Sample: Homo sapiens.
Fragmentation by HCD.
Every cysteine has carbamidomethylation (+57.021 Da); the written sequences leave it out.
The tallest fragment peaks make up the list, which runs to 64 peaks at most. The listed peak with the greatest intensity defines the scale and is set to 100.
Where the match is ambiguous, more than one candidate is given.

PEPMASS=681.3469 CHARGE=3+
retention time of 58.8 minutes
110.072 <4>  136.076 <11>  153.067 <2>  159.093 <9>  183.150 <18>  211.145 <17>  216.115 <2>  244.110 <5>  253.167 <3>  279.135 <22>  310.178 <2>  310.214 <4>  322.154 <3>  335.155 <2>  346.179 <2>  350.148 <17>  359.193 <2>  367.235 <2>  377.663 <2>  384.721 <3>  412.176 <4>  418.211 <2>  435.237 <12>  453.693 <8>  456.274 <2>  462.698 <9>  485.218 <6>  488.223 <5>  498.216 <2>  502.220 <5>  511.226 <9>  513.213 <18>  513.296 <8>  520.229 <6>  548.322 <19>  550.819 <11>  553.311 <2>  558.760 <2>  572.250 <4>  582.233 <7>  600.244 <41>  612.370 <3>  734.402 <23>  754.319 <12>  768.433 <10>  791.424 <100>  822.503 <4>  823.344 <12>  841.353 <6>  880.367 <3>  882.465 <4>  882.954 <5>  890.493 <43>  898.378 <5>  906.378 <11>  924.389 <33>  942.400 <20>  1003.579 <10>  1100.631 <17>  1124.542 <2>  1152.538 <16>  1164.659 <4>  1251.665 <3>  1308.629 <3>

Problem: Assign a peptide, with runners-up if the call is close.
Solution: [-17.0265]-QTHYSPGSTPLVGWLRPY 0.99

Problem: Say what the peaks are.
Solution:
ion	m/z
y6	791.424
y7	890.493
b5	600.244
b9-H2O	924.389
y5	734.402
y2	279.135
b9	942.400
y4	548.322
int(PL-CO)	183.150
b4	513.213
int(PL)	211.145
b3	350.148
y9	1100.631
b11	1152.538
b7	754.319
b8-H2O	823.344
y3	435.237
y9^2	550.819
imm(Y)	136.076
y8	1003.579
imm(W)	159.093
b9-H2O^2	462.698
b10-H2O^2	511.226
int(GWLR)	513.296
b5-H2O	582.233
b10^2	520.229
a4	485.218
b8	841.353
int(GW)	244.110
int(PLV)	310.214
b8-H2O^2	412.176
a5	572.250
imm(H)	110.072
b13	1308.629
a3	322.154
b7^2	377.663
y5-NH3^2	359.193
y3-NH3	418.211
int(GW-CO)	216.115
int(WLR)	456.274
a11	1124.542
int(PLVG)	367.235

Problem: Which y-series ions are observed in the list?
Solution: y2, y3, y4, y5, y6, y7, y8 and y9.

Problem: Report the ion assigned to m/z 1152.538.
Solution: m/z 1152.538: b11, the first 11 residues (QTHYSPGSTPL), charge 1+.

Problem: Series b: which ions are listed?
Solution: b3, b4, b5, b7, b8, b9, b10, b11 and b13.